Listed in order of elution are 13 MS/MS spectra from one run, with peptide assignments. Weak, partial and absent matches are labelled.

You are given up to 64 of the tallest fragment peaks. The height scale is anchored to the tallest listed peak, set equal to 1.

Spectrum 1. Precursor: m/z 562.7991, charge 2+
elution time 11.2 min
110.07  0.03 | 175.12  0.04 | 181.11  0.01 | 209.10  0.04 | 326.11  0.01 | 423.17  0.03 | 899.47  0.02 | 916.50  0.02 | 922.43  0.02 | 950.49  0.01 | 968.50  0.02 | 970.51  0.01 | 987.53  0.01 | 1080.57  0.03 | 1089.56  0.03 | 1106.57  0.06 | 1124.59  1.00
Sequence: HATAPTRGSAR, highly likely
Molecular formula: C45H77N19O15
Protein's organism: Homo sapiens
Fragment assignments:
mz,ion
175.12,y1
916.50,y9
987.53,y10
209.10,b2
950.49,b10
899.47,y9-17
970.51,y10-17
181.11,a2
1124.59,p
110.07,imm(H)

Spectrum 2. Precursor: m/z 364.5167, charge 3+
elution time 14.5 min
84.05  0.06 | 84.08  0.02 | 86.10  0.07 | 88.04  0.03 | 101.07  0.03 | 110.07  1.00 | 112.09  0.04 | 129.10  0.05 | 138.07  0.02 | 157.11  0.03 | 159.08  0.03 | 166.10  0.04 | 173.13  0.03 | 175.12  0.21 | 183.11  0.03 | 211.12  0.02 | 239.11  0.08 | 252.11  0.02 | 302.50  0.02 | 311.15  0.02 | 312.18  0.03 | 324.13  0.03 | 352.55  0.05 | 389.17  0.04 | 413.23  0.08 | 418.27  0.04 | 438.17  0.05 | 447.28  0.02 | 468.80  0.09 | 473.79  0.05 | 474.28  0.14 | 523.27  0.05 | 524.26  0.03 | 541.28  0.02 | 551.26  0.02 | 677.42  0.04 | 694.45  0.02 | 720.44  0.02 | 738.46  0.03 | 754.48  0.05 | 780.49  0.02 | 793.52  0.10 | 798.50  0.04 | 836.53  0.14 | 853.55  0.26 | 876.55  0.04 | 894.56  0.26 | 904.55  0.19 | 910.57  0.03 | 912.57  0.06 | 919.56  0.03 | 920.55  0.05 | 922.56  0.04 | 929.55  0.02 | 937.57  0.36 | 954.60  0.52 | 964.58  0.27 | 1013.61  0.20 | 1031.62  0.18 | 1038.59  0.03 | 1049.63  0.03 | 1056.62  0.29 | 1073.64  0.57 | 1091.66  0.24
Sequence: DAHNIQTHR, almost certain
Molecular formula: C44H70N18O15
Protein's organism: Homo sapiens
Fragment assignments:
mz,ion
175.12,y1
312.18,y2
413.23,y3
541.28,y4
302.50,y7^3+
324.13,b3
438.17,b4
551.26,b5
157.11,y1-18
523.27,y4-18
524.26,y4-17
88.04,a1
159.08,a2
84.05,imm(Q-17)
86.10,imm(L/I)
101.07,imm(Q)
110.07,imm(H)
112.09,imm(R-17)

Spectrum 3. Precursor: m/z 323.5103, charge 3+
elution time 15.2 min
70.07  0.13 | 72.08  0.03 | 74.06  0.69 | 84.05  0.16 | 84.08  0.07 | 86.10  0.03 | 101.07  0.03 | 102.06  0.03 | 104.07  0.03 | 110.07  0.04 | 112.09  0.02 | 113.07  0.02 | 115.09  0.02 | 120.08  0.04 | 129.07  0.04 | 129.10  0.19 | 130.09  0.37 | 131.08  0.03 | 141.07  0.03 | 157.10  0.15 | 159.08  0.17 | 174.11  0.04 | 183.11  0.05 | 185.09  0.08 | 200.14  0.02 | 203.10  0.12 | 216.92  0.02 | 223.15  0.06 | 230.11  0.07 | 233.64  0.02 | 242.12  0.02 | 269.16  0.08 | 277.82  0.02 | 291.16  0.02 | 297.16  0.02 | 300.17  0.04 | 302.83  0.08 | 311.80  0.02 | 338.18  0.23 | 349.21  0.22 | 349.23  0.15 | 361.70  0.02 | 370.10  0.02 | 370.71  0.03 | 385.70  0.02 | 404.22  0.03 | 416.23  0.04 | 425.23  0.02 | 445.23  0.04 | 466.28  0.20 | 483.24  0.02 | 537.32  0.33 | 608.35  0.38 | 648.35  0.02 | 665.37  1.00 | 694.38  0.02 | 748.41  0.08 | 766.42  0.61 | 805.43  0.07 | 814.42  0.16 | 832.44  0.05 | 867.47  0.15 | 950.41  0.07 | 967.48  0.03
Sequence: TTTGAAKYR, almost certain
Molecular formula: C41H69N13O14
Protein's organism: Homo sapiens
Fragment assignments:
mz,ion
338.18,y2
466.28,y3
233.64,y3^2+
537.32,y4
269.16,y4^2+
608.35,y5
665.37,y6
766.42,y7
867.47,y8
203.10,b2
648.35,y6-17
748.41,y7-18
425.23,y8-18^2+
185.09,b2-18
74.06,a1
101.07,internal GA-28
129.07,internal GA
131.08,internal TG-28
141.07,internal TG-18
159.08,internal TG
200.14,internal AK
230.11,internal TGA
84.08,imm(K-17)
112.09,imm(R-17)

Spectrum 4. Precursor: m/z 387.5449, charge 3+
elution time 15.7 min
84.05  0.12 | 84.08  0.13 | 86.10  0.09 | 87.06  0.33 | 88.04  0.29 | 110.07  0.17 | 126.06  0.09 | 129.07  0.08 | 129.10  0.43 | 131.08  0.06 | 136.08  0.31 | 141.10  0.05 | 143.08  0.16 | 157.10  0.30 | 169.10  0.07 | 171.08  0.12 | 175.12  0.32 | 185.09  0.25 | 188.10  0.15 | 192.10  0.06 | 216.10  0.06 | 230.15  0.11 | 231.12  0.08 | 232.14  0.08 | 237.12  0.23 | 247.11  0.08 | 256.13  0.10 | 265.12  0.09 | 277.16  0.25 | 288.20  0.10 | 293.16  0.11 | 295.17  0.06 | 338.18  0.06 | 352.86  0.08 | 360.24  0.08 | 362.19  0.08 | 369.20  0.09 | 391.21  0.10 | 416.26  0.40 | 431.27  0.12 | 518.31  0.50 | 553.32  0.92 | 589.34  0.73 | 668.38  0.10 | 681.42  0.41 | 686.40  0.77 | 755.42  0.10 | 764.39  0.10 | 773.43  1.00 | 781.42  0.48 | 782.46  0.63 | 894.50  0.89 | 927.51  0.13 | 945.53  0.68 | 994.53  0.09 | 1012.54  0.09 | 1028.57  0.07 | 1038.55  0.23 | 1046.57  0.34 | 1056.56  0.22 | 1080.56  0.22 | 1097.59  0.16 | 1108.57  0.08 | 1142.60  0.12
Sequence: NTYTKHQIR, almost certain
Molecular formula: C50H81N17O15
Protein's organism: Homo sapiens
Fragment assignments:
mz,ion
175.12,y1
288.20,y2
416.26,y3
553.32,y4
277.16,y4^2+
681.42,y5
782.46,y6
945.53,y7
1046.57,y8
216.10,b2
927.51,y7-18
1028.57,y8-18
87.06,a1
188.10,a2
84.05,imm(Q-17)
84.08,imm(K-17)
86.10,imm(L/I)
110.07,imm(H)
136.08,imm(Y)

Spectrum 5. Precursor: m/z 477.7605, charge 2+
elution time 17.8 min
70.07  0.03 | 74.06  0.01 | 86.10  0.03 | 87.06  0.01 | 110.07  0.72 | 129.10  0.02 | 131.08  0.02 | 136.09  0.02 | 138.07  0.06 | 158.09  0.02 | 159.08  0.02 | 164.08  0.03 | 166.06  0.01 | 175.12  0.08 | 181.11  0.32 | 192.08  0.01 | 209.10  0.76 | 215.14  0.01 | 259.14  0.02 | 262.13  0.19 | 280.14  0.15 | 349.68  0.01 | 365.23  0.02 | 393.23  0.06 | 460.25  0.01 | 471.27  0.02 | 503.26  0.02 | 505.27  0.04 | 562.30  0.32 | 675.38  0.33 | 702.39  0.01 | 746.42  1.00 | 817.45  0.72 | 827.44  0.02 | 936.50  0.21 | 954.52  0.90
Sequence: HAALGGTATR, almost certain
Molecular formula: C39H67N15O13
Protein's organism: Homo sapiens
Fragment assignments:
mz,ion
175.12,y1
505.27,y5
562.30,y6
675.38,y7
746.42,y8
817.45,y9
209.10,b2
280.14,b3
393.23,b4
158.09,y1-17
259.14,y2-17
262.13,b3-18
181.11,a2
365.23,a4
954.52,p
131.08,internal GT-28
159.08,internal GT
74.06,imm(T)
86.10,imm(L/I)
110.07,imm(H)

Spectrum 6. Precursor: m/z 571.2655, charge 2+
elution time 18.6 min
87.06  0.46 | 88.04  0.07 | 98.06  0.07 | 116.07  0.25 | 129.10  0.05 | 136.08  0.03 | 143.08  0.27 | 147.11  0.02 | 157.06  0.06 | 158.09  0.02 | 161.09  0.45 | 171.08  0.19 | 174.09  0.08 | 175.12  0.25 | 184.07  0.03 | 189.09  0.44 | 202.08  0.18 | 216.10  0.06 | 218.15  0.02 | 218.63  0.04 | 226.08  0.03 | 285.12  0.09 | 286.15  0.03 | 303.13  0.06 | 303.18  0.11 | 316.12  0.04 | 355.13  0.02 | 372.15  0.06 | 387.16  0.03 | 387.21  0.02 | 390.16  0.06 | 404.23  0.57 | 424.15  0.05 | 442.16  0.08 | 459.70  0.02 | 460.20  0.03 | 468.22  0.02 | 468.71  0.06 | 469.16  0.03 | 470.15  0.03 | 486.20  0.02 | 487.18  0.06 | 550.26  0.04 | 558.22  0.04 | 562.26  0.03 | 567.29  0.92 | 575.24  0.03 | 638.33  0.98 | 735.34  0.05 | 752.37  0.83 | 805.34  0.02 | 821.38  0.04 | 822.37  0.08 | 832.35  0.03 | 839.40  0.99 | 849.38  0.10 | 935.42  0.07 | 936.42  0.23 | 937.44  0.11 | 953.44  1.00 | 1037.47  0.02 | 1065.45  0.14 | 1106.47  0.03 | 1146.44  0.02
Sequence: STNSNAYTQR, almost certain
Molecular formula: C45H72N16O19
Protein's organism: Homo sapiens
Fragment assignments:
mz,ion
175.12,y1
303.18,y2
404.23,y3
567.29,y4
638.33,y5
752.37,y6
839.40,y7
953.44,y8
189.09,b2
303.13,b3
390.16,b4
575.24,b6
158.09,y1-17
286.15,y2-17
550.26,y4-17
735.34,y6-17
822.37,y7-17
936.42,y8-17
468.22,y8-18^2+
468.71,y8-17^2+
1037.47,y9-17
171.08,b2-18
285.12,b3-18
372.15,b4-18
486.20,b5-18
487.18,b5-17
558.22,b6-17
161.09,a2
562.26,p-18^2+
174.09,internal NS-28
184.07,internal NS-18
202.08,internal NS
216.10,internal TN
316.12,internal NSN
87.06,imm(N)
136.08,imm(Y)

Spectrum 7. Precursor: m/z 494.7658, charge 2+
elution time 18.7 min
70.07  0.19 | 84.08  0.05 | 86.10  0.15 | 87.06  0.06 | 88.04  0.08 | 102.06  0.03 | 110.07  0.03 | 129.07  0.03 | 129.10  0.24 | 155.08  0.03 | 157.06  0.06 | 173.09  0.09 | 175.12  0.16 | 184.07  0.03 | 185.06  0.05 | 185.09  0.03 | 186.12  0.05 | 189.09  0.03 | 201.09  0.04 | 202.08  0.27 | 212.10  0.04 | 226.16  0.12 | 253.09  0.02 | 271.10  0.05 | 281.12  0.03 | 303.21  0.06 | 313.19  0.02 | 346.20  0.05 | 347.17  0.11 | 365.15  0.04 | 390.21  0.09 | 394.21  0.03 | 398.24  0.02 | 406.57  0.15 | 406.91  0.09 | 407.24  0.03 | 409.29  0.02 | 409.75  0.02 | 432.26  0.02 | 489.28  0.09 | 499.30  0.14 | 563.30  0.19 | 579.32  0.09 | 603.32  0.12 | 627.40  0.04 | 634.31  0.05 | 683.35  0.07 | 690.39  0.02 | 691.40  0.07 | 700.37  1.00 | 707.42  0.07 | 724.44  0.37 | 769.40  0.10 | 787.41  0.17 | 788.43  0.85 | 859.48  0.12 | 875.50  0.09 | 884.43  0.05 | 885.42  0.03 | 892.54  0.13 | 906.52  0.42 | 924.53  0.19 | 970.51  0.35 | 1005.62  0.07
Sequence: EAPKGM(ox)LAR, more likely than not
Fragment assignments:
mz,ion
175.12,y1
563.30,y5
691.40,y6
346.20,y6^2+
859.48,y8
201.09,b2
499.30,y5-64
724.44,y7-64
102.06,a1
173.09,a2
70.07,imm(P)
84.08,imm(K-17)
86.10,imm(L/I)

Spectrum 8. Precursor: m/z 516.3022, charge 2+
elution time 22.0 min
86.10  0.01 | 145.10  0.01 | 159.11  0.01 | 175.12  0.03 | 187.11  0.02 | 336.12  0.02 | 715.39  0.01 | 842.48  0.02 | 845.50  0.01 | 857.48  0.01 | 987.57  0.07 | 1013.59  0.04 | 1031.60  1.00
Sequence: TASRLVTQR, about even; SVIVRNTSR, less likely
Fragment assignments (first sequence):
mz,ion
175.12,y1
857.48,b8
842.48,y7-17
145.10,a2
1031.60,p
86.10,imm(L/I)

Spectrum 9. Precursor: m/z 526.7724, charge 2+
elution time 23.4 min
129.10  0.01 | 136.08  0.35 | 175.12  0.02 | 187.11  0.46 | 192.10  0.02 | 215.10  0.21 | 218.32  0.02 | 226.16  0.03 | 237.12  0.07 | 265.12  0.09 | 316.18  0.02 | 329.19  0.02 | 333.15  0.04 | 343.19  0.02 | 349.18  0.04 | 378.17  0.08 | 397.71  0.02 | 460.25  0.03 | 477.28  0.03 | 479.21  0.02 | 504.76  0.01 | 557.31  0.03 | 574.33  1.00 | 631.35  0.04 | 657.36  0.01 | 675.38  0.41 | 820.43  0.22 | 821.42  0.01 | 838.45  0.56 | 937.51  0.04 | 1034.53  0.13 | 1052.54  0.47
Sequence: DVYTPKSSR, almost certain
Molecular formula: C45H73N13O16
Protein's organism: Homo sapiens
Fragment assignments:
mz,ion
175.12,y1
349.18,y3
477.28,y4
574.33,y5
675.38,y6
838.45,y7
937.51,y8
215.10,b2
378.17,b3
479.21,b4
460.25,y4-17
557.31,y5-17
329.19,y6-18^2+
820.43,y7-18
821.42,y7-17
187.11,a2
1052.54,p
226.16,internal PK
237.12,internal YT-28
265.12,internal YT
136.08,imm(Y)

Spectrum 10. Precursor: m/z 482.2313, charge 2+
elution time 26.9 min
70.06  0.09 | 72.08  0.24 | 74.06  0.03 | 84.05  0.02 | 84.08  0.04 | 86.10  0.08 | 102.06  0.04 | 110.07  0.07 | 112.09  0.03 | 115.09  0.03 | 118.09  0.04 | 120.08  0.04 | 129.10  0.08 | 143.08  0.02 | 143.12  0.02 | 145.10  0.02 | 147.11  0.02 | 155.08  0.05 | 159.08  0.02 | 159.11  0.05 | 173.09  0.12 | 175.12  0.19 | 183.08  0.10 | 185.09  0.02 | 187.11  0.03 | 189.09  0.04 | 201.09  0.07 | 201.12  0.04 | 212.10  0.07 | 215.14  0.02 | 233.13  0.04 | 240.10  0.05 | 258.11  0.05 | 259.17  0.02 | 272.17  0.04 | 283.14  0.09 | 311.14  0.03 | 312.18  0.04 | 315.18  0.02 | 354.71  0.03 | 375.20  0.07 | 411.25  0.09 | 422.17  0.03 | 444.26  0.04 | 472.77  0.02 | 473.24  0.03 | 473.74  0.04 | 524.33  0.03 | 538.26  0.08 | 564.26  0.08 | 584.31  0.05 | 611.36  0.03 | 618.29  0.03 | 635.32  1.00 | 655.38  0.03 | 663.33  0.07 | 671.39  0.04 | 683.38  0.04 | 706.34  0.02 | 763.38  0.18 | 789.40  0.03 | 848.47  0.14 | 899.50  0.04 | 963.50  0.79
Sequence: EAGAPYAER, almost certain
Molecular formula: C41H62N12O15
Protein's organism: Homo sapiens
Fragment assignments:
mz,ion
175.12,y1
375.20,y3
538.26,y4
635.32,y5
763.38,y7
201.09,b2
258.11,b3
618.29,y5-17
183.08,b2-18
240.10,b3-18
311.14,b4-18
102.06,a1
173.09,a2
70.06,imm(P)
84.05,imm(E-18)
112.09,imm(R-17)

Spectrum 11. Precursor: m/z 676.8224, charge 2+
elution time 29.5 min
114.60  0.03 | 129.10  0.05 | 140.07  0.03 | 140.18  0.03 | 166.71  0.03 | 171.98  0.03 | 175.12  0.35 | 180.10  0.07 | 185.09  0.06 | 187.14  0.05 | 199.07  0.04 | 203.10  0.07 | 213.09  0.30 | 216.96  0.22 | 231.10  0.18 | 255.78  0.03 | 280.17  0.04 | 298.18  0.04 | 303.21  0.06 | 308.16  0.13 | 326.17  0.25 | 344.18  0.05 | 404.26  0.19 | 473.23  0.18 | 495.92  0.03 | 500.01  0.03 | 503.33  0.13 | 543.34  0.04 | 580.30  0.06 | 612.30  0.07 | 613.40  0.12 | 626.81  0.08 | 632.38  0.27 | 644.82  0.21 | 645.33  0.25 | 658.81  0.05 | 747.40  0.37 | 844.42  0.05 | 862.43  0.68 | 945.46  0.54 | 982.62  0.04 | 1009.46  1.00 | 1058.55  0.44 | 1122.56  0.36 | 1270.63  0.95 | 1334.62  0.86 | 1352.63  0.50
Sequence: ETIM(ox)DDEVTKR, almost certain
Molecular formula: C54H93N15O23S
Protein's organism: Homo sapiens
Fragment assignments:
mz,ion
175.12,y1
303.21,y2
404.26,y3
503.33,y4
632.38,y5
747.40,y6
862.43,y7
1009.46,y8
1122.56,y9
612.30,y10^2+
231.10,b2
344.18,b3
844.42,y7-18
945.46,y8-64
1058.55,y9-64
580.30,y10-64^2+
213.09,b2-18
326.17,b3-18
203.10,a2
644.82,p-64^2+
1352.63,p

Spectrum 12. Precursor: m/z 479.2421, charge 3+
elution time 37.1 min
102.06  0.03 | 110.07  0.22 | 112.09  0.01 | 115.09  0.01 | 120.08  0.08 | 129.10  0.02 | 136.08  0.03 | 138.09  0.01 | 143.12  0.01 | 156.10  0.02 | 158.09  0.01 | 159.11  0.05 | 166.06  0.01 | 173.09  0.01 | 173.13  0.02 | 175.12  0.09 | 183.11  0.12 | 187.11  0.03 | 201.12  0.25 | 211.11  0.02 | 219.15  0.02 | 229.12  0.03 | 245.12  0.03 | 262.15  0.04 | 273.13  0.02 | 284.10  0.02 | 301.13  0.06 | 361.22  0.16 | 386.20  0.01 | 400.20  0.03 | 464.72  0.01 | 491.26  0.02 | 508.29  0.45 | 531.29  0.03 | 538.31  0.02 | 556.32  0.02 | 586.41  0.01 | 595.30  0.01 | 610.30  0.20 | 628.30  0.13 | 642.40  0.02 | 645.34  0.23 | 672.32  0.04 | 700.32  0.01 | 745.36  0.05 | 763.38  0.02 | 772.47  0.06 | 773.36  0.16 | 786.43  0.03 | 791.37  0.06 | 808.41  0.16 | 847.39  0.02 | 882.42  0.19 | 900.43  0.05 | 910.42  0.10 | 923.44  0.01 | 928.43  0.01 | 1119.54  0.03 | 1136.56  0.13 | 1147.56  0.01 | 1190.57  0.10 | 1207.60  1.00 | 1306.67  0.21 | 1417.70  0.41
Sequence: EVAGRDYHFVSR, almost certain
Molecular formula: C63H94N20O19
Protein's organism: Homo sapiens
Fragment assignments:
mz,ion
175.12,y1
262.15,y2
361.22,y3
508.29,y4
645.34,y5
808.41,y6
923.44,y7
1136.56,y9
1207.60,y10
1306.67,y11
229.12,b2
628.30,b6
791.37,b7
928.43,b8
464.72,b8^2+
158.09,y1-17
245.12,y2-17
491.26,y4-17
1119.54,y9-17
1190.57,y10-17
595.30,y10-18^2+
211.11,b2-18
610.30,b6-18
773.36,b7-18
910.42,b8-18
102.06,a1
201.12,a2
763.38,a7
900.43,a8
159.11,internal VS-28
187.11,internal VS
273.13,internal YH-28
301.13,internal YH
400.20,internal AGRD
110.07,imm(H)
112.09,imm(R-17)
120.08,imm(F)
136.08,imm(Y)

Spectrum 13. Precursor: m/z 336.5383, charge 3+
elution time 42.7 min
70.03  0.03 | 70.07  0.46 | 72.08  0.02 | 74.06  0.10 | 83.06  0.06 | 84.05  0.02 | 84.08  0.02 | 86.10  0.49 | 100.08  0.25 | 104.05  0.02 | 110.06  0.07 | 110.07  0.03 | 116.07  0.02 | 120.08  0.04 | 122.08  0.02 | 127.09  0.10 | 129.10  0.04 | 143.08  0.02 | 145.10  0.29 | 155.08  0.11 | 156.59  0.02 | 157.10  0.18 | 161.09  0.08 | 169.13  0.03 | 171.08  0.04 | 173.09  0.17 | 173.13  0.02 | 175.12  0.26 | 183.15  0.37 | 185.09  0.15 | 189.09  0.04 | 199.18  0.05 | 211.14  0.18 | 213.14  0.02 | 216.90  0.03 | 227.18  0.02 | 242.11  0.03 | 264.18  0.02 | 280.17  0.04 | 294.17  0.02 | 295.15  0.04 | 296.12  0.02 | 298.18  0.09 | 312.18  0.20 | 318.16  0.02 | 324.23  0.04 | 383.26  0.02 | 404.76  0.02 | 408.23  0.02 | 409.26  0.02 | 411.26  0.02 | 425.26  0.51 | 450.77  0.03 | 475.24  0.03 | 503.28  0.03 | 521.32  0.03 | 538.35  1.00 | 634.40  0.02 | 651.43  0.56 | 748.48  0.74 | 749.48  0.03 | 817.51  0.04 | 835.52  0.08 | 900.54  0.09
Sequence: ATSPIIIHR, almost certain
Molecular formula: C45H78N14O12
Protein's organism: Homo sapiens
Fragment assignments:
mz,ion
175.12,y1
312.18,y2
156.59,y2^2+
425.26,y3
213.14,y3^2+
538.35,y4
651.43,y5
748.48,y6
835.52,y7
173.09,b2
294.17,y2-18
295.15,y2-17
408.23,y3-17
521.32,y4-17
634.40,y5-17
817.51,y7-18
409.26,y7-18^2+
155.08,b2-18
242.11,b3-18
145.10,a2
157.10,internal SP-28
161.09,internal TS-28
171.08,internal TS-18
183.15,internal PI-28
185.09,internal SP
189.09,internal TS
199.18,internal II-28
211.14,internal PI
227.18,internal II
280.17,internal SPI-18
298.18,internal SPI
324.23,internal PII
411.26,internal SPII
70.07,imm(P)
74.06,imm(T)
86.10,imm(L/I)
110.07,imm(H)

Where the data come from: The biological material was derived from Homo sapiens. Recorded for this sample: extract: MHC class I immunoprecipitated peptides. Digestion enzyme: none used. Which instrument? orbitrap.